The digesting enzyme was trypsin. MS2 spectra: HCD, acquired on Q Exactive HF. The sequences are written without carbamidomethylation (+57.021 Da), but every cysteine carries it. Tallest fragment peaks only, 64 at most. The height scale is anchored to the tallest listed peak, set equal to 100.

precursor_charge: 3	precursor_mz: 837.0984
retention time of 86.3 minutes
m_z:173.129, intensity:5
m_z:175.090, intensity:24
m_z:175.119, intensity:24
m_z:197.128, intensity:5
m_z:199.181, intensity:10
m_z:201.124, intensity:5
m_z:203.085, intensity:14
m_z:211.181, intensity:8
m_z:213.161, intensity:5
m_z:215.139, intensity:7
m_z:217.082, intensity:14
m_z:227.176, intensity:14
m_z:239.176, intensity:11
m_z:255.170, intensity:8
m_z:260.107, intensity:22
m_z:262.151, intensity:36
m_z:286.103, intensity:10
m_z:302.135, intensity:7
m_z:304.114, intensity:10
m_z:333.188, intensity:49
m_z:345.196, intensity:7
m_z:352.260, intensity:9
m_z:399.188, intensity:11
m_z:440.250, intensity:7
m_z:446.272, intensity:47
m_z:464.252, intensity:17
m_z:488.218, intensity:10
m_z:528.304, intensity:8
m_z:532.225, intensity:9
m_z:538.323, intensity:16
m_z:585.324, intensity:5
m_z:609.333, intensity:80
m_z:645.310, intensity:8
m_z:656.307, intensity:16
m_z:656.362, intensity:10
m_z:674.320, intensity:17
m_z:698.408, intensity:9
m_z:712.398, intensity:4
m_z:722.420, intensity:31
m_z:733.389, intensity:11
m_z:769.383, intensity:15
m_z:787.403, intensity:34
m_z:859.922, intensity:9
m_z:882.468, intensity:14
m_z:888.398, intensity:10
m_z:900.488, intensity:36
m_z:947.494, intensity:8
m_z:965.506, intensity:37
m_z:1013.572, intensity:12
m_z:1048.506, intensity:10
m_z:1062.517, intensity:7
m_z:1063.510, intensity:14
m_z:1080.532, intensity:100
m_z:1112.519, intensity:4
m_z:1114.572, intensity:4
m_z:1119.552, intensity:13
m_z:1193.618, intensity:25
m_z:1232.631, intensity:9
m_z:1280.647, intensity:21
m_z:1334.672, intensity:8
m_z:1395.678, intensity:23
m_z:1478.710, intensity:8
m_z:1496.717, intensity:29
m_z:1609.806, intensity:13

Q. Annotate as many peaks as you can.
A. 175.119 = y1+, 262.151 = y2+, 333.188 = y3+, 446.272 = y4+, 609.333 = y5+, 722.420 = y6+, 965.506 = y8+, 1080.532 = y9+, 1193.618 = y10+, 1280.647 = y11+, 1395.678 = y12+, 1496.717 = y13+, 1609.806 = y14+, 203.085 = b2+, 260.107 = b3+, 488.218 = b5+, 674.320 = b7+, 787.403 = b8+, 900.488 = b9+, 1013.572 = b10+, 947.494 = y8-H2O+, 1062.517 = y9-H2O+, 1063.510 = y9-NH3+, 1478.710 = y13-H2O+, 656.307 = b7-H2O+, 882.468 = b9-H2O+, 175.090 = a2+, 173.129 = int(SL-CO), 197.128 = int(IT-H2O), 199.181 = int(LI-CO), 201.124 = int(SL), 213.161 = int(VL), 215.139 = int(IT), 217.082 = int(TD), 227.176 = int(LI), 286.103 = int(TDS-H2O), 302.135 = int(DSV), 304.114 = int(TDS)

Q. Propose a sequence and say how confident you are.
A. AMGLDSVLIITDSLDENLYLASR, 99%

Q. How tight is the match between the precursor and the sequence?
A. -1.9 ppm, based on a calculated m/z of 837.1000.

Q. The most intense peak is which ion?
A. Assignment for m/z 1080.532: y9+, i.e. the last 9 residues (DENLYLASR), charge 1+.